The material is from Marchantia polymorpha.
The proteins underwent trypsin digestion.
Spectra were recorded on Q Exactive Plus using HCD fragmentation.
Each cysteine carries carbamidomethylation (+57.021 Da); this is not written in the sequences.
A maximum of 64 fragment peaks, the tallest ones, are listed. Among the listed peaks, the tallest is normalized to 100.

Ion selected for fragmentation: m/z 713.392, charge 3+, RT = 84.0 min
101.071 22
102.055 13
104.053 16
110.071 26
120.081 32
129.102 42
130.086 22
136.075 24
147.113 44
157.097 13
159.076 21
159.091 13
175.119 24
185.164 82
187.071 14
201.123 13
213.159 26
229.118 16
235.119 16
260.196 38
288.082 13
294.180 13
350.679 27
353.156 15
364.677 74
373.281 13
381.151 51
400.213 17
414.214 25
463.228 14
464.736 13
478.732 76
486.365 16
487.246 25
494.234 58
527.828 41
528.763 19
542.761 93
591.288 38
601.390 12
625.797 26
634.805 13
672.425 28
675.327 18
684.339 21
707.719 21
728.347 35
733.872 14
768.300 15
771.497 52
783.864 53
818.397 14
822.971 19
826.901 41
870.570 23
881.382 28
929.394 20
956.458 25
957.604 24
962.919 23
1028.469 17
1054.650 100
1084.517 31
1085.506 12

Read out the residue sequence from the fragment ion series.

Precursor record: m/z 713.392 | charge 3+ | neutral mass 2137.154 Da.

y series, C-terminal residue first, counted from water plus a proton (19.018):
y1 147.113: +128.095 = K
y2 260.196: +113.083 = L/I
y3 373.281: +113.085 = L/I
y4 486.365: +113.084 = L/I
y5 601.390: +115.025 = D
y6 672.425: +71.035 = A
y7 771.497: +99.072 = V
y8 870.570: +99.073 = V
y9 957.604: +87.034 = S
y10 1054.650: +97.046 = P
The gap from the last y ion to the whole peptide (MH+) is 1083.51, which corresponds to residues not identified by this step

Here is the b series, read from the N-terminus and starting from a proton (1.007):
b(n) 187.071: +186.064 = a gap that fits W, or A + D, or E + G (order open)
b(n) 381.151: +194.080 = a gap that fits G + H (order open)
b(n) 494.234: +113.083 = L/I
b(n) 591.288: +97.054 = P
b(n) 728.347: +137.059 = H
b(n) 956.458: +228.111 = a gap that fits D + L/I, or E + V, or M + P (order open)
b(n) 1084.517: +128.059 = Q

So far the sequence reads [186.064 Da][194.080 Da]LPH[228.111 Da]QPSVVADLLLK, with masses in place of the unread parts. I and L are not distinguished.

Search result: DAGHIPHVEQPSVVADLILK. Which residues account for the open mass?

DA weighs 186.064, for the gap of 186.064.
GH weighs 194.080, for the gap of 194.080.
VE weighs 228.111, for the gap of 228.111.
The peptide's calculated mass is 2137.153 Da.

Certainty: 0.99
Fragment ions: 101.071 -> imm. Q; 102.055 -> imm. E; 110.071 -> imm. H; 129.102 -> y1-H2O; 130.086 -> y1-NH3; 147.113 -> y1; 159.076 -> a2; 187.071 -> b2; 201.123 -> int(VE-CO); 229.118 -> int(VE); 235.119 -> int(PH); 260.196 -> y2; 353.156 -> a4; 364.677 -> b7(2+); 373.281 -> y3; 381.151 -> b4; 414.214 -> b8(2+); 463.228 -> int(PHVE); 478.732 -> b9(2+); 486.365 -> y4; 494.234 -> b5; 527.828 -> y10(2+); 542.761 -> b10(2+); 591.288 -> b6; 601.390 -> y5; 625.797 -> b12-H2O(2+); 634.805 -> b12(2+); 672.425 -> y6; 675.327 -> b13-H2O(2+); 684.339 -> b13(2+); 707.719 -> prec-NH3(3+); 728.347 -> b7; 733.872 -> b14(2+); 771.497 -> y7; 818.397 -> b16-NH3(2+); 822.971 -> y15(2+); 826.901 -> b16(2+); 870.570 -> y8; 956.458 -> b9; 957.604 -> y9; 1054.650 -> y10; 1084.517 -> b10
Probable second peptide in the scan: EHFIGSEEVMVLEDDDFK [z=3] - 294.180 -> y2; 768.300 -> y6; 881.382 -> y7; 929.394 -> b8; 1028.469 -> b9